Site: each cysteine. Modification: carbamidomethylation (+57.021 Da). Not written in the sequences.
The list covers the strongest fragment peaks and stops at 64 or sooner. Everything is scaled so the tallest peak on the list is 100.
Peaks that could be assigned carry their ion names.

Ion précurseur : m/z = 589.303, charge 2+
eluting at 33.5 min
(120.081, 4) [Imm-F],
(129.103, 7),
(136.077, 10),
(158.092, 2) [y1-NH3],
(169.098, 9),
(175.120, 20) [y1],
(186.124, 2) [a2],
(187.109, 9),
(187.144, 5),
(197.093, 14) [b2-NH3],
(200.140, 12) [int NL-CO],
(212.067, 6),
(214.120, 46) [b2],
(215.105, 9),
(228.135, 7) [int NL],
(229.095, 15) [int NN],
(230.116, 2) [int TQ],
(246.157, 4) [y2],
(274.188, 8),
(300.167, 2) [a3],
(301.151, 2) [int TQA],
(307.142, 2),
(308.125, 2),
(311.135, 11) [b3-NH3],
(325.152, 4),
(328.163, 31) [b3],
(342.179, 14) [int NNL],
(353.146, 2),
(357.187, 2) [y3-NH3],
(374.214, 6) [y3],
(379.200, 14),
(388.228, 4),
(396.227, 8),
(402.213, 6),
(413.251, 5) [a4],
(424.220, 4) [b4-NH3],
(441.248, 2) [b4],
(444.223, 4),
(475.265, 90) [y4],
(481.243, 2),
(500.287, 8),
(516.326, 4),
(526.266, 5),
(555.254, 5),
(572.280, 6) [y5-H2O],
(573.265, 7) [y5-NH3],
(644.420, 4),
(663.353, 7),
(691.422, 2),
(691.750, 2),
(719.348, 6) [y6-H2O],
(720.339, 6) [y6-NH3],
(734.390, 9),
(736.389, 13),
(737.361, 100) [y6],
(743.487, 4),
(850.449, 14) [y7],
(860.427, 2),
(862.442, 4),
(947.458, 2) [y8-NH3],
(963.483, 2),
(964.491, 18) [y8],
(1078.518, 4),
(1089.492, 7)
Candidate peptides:
1. VNNLFN[Deamidated]TQAR (firm)
Chemical formula: C50H80N16O17
Theoretical neutral mass: 1176.5887 Da
Share of listed intensity explained: 70%
Backbone bonds with an ion: 7 of 9
Neutral mass: 1176.591 Da
Residues the ladder does not order: V1-N2, F5-N6

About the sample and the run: Species of origin: Homo sapiens. Digestion of the proteins employed trypsin. Ions fragmented via HCD.